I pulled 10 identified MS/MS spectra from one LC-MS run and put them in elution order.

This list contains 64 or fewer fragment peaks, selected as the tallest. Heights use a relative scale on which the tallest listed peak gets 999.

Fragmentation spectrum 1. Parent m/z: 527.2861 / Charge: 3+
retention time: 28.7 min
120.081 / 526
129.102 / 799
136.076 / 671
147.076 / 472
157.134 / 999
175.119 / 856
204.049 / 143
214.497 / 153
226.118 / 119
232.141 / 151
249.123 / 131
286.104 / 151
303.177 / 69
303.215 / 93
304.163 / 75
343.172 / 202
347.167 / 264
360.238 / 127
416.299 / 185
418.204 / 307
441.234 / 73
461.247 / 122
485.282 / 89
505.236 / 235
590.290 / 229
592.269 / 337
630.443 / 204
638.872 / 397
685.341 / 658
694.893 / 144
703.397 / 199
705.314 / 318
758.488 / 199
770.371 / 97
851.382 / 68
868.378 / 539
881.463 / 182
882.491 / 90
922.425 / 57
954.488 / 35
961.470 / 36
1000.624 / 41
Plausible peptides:
* SSEFENKQTLLKR - 0.99
Monoisotopic mass: 1578.8366 Da | Error: -0.1 ppm
Peak identities: 120.081: imm(F); 147.076: a2+; 175.119: y1+; 286.104: b3-H2O+; 303.215: y2+; 416.299: y3+; 638.872: y10++; 694.893: y11-NH3++; 703.397: y11++; 758.488: y6+; 1000.624: y8+
Probably mixed in: AIYDETQGR/2 at m/z 526.75, with 232.141: y2+; 461.247: y4+; 590.290: y5+; 705.314: y6+; 868.378: y7+

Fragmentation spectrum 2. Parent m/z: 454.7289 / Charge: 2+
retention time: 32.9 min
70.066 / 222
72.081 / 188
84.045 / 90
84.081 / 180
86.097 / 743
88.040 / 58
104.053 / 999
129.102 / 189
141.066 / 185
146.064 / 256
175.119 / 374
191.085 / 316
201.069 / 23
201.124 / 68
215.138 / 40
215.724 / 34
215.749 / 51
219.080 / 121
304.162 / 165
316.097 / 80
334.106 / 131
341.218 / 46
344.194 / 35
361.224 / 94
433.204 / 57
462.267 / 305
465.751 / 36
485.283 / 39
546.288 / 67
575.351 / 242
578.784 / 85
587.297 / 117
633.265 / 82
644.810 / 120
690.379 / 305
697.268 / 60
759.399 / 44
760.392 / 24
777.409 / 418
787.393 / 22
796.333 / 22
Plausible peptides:
* MSDLTSVR - 0.99
Monoisotopic mass: 907.4433 Da | Error: -0.1 ppm
Peak identities: 72.081: imm(V); 86.097: imm(L/I); 88.040: imm(D); 104.053: imm(M); 175.119: y1+; 191.085: a2+; 201.069: b2-H2O+; 215.138: int LT; 219.080: b2+; 316.097: b3-H2O+; 334.106: b3+; 344.194: y3-NH3+; 462.267: y4+; 575.351: y5+; 690.379: y6+; 759.399: y7-H2O+; 777.409: y7+

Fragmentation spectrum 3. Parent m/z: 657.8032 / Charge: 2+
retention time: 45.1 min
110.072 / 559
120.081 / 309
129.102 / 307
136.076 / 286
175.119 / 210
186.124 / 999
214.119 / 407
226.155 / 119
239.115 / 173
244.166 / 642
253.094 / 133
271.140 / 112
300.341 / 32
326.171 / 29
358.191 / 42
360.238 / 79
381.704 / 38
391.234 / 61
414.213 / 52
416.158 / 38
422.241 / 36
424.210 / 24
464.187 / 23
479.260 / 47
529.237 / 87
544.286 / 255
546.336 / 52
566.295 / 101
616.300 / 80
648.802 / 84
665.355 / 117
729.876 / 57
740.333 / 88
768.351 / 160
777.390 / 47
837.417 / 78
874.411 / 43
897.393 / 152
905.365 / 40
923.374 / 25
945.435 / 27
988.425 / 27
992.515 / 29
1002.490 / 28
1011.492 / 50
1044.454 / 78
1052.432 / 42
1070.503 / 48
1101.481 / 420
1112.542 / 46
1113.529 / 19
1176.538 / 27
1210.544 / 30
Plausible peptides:
* NVGFESDSGGAFK - 0.99
Monoisotopic mass: 1313.5888 Da | Error: +2.3 ppm
Peak identities: 120.081: imm(F); 129.102: y1-H2O+; 186.124: a2+; 214.119: b2+; 271.140: b3+; 422.241: y4+; 479.260: y5+; 529.237: b5-H2O+; 566.295: y6+; 648.802: prec-H2O++; 768.351: y8+; 897.393: y9+; 1044.454: y10+; 1101.481: y11+

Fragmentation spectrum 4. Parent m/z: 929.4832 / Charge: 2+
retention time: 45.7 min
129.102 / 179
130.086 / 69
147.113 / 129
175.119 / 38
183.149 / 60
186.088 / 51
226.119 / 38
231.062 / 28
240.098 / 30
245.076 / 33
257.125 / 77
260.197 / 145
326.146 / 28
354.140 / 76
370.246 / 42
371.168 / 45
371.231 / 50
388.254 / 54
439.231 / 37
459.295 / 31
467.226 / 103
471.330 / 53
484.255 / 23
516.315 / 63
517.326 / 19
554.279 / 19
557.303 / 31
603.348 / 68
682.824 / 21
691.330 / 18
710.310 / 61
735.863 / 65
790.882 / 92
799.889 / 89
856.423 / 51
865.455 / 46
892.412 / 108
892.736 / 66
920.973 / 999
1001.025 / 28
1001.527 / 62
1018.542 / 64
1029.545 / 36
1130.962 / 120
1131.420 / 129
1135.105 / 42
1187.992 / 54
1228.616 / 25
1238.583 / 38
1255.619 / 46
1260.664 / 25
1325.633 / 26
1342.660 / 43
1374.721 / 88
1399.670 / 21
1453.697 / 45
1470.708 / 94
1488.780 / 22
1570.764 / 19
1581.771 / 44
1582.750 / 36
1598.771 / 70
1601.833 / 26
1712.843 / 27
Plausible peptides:
* QGANINEIRQMSGAQIK - 0.99
Monoisotopic mass: 1856.9527 Da | Error: -0.4 ppm
Peak identities: 129.102: y1-H2O+; 130.086: y1-NH3+; 147.113: y1+; 186.088: b2+; 240.098: b3-NH3+; 257.125: b3+; 260.197: y2+; 354.140: b4-NH3+; 370.246: y3-H2O+; 371.168: b4+; 371.231: y3-NH3+; 388.254: y3+; 459.295: y4+; 467.226: b5-NH3+; 484.255: b5+; 516.315: y5+; 554.279: b10-NH3++; 557.303: y10-H2O++; 603.348: y6+; 691.330: b13-H2O++; 710.310: b7-NH3+; 735.863: b14++; 790.882: b15-H2O++; 799.889: b15++; 856.423: b16++; 865.455: y16++; 920.973: prec-NH3++; 1001.527: y9-NH3+; 1018.542: y9+; 1238.583: b11-NH3+; 1255.619: b11+; 1260.664: y11+; 1325.633: b12-NH3+; 1342.660: b12+; 1374.721: y12+; 1399.670: b13+; 1453.697: b14-NH3+; 1470.708: b14+; 1581.771: b15-NH3+; 1598.771: b15+; 1601.833: y14+

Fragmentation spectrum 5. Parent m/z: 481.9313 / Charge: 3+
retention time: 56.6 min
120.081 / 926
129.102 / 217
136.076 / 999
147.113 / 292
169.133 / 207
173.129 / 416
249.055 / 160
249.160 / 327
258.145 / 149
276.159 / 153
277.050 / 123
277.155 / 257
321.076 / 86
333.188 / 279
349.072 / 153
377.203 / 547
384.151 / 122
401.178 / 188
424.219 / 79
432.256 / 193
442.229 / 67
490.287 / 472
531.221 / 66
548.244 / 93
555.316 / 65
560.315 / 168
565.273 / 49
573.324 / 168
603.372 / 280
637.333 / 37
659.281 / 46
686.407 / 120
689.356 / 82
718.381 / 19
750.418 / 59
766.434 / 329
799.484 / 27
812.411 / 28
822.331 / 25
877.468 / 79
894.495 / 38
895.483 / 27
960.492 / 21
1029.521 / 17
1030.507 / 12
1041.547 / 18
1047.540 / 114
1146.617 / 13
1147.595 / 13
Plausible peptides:
* SLPVSGTLEQVASR - 0.99
Monoisotopic mass: 1442.7729 Da | Error: -0.6 ppm
Peak identities: 173.129: a2+; 333.188: y3+; 432.256: y4+; 560.315: y5+; 689.356: y6+; 960.492: y9+; 1029.521: y10-H2O+; 1030.507: y10-NH3+; 1047.540: y10+; 1146.617: y11+

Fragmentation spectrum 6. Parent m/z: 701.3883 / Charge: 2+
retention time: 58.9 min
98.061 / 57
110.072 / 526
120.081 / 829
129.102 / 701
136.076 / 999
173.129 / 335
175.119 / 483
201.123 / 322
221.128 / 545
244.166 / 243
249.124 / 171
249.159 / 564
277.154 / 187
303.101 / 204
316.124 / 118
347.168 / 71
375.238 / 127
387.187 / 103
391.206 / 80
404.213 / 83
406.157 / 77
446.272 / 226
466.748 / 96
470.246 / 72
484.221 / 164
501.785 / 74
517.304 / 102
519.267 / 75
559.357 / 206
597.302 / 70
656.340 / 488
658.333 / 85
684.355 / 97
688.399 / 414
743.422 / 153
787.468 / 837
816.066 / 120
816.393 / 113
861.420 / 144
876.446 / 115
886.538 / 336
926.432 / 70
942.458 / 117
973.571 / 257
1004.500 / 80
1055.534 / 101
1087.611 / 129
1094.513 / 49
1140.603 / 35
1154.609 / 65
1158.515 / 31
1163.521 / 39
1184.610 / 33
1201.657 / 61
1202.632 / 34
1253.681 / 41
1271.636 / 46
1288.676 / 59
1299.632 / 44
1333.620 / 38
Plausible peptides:
* LSNNSVVEIASLR - 0.99
Monoisotopic mass: 1400.7623 Da | Error: -0.2 ppm
Peak identities: 173.129: a2+; 175.119: y1+; 201.123: b2+; 316.124: int SNN; 375.238: y3+; 446.272: y4+; 559.357: y5+; 597.302: b6-H2O+; 688.399: y6+; 787.468: y7+; 886.538: y8+; 973.571: y9+; 1087.611: y10+; 1201.657: y11+; 1288.676: y12+

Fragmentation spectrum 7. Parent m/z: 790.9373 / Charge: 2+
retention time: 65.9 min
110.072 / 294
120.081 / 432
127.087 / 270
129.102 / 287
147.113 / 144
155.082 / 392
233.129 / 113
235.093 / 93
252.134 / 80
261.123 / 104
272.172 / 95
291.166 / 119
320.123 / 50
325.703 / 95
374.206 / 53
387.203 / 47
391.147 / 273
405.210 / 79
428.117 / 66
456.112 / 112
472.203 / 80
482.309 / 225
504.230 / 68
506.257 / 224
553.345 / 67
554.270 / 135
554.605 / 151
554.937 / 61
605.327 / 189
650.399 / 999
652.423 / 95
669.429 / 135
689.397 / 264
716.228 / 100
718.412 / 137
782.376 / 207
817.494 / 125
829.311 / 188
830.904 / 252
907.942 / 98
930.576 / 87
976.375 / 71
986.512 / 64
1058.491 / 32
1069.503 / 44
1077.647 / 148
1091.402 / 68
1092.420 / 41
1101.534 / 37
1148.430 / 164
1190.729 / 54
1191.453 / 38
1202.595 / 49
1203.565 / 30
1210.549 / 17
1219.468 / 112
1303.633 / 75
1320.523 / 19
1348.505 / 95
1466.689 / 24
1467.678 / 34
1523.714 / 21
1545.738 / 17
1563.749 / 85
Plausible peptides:
* MMQIFIKPGGAFIK - 0.90
Monoisotopic mass: 1579.8619 Da | Error: -1.1 ppm
Peak identities: 120.081: imm(F); 129.102: y1-H2O+; 147.113: y1+; 235.093: a2+; 391.147: b3+; 504.230: b4+; 689.397: y7+; 817.494: y8+; 930.576: y9+; 1077.647: y10+; 1190.729: y11+

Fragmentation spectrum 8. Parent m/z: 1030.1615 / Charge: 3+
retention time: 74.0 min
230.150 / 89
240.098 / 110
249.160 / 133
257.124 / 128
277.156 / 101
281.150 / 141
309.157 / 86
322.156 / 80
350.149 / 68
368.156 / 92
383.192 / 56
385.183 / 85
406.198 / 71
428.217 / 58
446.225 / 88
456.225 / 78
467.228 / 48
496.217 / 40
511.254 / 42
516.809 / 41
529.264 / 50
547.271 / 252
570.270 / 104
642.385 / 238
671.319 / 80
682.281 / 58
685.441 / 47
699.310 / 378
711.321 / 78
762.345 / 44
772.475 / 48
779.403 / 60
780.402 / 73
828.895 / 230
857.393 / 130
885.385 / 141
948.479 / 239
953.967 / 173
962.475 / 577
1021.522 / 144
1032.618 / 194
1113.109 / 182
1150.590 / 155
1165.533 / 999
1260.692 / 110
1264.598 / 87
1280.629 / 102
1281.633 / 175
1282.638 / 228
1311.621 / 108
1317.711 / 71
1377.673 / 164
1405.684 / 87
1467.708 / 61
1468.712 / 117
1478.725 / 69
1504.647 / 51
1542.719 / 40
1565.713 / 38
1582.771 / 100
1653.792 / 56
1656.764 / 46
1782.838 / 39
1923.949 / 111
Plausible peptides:
* DTTKTPSAVQTSTSHNPGLPPNFNEWYV - 0.90
Monoisotopic mass: 3087.4574 Da | Error: +1.7 ppm
Peak identities: 230.150: int TK; 281.150: y2+; 309.157: int PPN; 322.156: int WY-CO; 350.149: int WY; 428.217: b4-H2O+; 446.225: b4+; 456.225: int PPNF; 467.228: y3+; 529.264: b5-H2O+; 547.271: b5+; 570.270: int PPNFN; 699.310: int PPNFNE; 828.895: b16++; 857.393: y6+; 953.967: b19-NH3++; 962.475: b19++; 1165.533: y9+; 1311.621: b25++; 1377.673: y25-NH3++; 1405.684: b14+; 1478.725: y27-NH3++; 1656.764: b16+; 1923.949: b19+

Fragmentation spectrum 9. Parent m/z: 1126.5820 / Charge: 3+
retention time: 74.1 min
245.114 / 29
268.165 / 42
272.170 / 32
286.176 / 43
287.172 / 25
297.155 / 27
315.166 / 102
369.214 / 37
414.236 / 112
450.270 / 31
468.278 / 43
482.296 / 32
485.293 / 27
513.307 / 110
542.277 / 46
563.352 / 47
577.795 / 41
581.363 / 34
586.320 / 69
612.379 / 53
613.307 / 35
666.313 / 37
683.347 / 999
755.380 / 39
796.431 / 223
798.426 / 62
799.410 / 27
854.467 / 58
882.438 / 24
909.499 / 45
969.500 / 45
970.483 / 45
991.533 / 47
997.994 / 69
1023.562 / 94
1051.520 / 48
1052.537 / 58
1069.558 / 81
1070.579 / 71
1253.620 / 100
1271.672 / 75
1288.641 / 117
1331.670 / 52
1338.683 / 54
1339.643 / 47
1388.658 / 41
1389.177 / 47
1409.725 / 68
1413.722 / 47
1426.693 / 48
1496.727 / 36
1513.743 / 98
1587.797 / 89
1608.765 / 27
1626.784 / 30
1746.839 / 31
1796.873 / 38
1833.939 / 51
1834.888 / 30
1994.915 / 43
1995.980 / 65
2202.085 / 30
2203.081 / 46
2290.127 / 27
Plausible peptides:
* SNIVVVNQSQPQSTVTNTAGESLNIIPGPQER - 0.90
Monoisotopic mass: 3376.7223 Da | Error: +0.6 ppm
Peak identities: 268.165: int IPG; 287.172: a3+; 297.155: b3-H2O+; 315.166: b3+; 414.236: b4+; 513.307: b5+; 612.379: b6+; 666.313: y6-NH3+; 683.347: y6+; 796.431: y7+; 854.467: b8+; 909.499: y8+; 1023.562: y9+; 1052.537: b10-NH3+; 1069.558: b10+; 1253.620: y24-H2O++; 1409.725: y13+

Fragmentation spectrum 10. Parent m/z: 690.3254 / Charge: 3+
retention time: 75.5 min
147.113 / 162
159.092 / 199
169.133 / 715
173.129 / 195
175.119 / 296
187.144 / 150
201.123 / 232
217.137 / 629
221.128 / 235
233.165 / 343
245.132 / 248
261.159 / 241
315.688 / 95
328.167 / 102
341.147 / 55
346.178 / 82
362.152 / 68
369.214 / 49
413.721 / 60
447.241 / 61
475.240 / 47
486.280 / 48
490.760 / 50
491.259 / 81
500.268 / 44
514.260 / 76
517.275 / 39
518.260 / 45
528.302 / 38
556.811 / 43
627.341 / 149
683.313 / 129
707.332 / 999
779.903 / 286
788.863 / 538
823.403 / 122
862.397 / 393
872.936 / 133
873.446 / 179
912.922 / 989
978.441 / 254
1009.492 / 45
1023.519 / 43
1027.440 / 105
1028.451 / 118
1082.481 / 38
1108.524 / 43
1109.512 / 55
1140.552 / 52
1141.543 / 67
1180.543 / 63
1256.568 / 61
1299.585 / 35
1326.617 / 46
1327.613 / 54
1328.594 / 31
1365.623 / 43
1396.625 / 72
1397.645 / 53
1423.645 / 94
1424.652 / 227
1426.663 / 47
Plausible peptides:
* IMTFYPTMEEFRNFSR - 0.90
Monoisotopic mass: 2067.9547 Da | Error: -0.1 ppm
Peak identities: 175.119: y1+; 217.137: a2+; 245.132: b2+; 328.167: b3-H2O+; 346.178: b3+; 413.721: y6++; 475.240: b4-H2O+; 707.332: y11++; 788.863: y12++; 862.397: y13++; 912.922: y14++; 978.441: y15++; 1299.585: y10-NH3+; 1396.625: y11-NH3+

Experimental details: Sample species: Mus musculus. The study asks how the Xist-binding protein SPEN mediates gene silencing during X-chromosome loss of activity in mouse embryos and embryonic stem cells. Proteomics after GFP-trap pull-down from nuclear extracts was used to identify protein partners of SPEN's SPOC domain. Cleavage enzyme: trypsin. For these measurements the instrument was Q Exactive HF-X and fragmentation was done by HCD.